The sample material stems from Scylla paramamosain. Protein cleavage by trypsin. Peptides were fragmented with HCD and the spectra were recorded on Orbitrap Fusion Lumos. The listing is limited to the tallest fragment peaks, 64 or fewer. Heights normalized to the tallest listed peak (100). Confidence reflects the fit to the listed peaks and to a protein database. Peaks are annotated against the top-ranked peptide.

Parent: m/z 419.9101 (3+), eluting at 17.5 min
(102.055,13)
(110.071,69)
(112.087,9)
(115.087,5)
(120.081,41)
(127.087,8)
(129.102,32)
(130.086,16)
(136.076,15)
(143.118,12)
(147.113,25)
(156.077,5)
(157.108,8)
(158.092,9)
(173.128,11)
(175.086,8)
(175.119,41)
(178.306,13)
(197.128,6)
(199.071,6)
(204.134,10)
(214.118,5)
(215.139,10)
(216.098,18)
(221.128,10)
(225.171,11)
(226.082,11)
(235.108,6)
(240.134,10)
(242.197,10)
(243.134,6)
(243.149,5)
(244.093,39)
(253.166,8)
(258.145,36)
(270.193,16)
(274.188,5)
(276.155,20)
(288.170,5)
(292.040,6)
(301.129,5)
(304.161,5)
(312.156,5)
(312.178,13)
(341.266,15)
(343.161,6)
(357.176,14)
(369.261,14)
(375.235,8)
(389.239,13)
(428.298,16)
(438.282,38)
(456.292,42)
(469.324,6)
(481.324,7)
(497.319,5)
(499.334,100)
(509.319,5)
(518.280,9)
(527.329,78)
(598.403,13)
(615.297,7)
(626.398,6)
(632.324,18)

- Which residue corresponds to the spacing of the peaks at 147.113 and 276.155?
  The match is glutamate (E): gap 129.042, residue mass 129.043.

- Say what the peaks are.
  147.113: y1 +K; 276.155: y2 +E; 389.239: y3 +I; 518.280: y4 +E; 632.324: y5 +N; 270.193: b2 +RL; 369.261: b3 +V; 456.292: b4 +S; 527.329: b5 +A; 626.398: b6 +V; 129.102: y1-H2O; 130.086: y1-NH3; 258.145: y2-H2O; 615.297: y5-NH3; 253.166: b2-NH3; 127.087: b2-NH3^2; 438.282: b4-H2O; 509.319: b5-H2O; 242.197: a2; 341.266: a3; 428.298: a4; 499.334: a5; 598.403: a6; 343.161: VNE internal; 357.176: NEI internal; 102.055: E immonium; 112.087: R-NH3 immonium

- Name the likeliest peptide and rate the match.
  RLVSAVNEIEK - 99%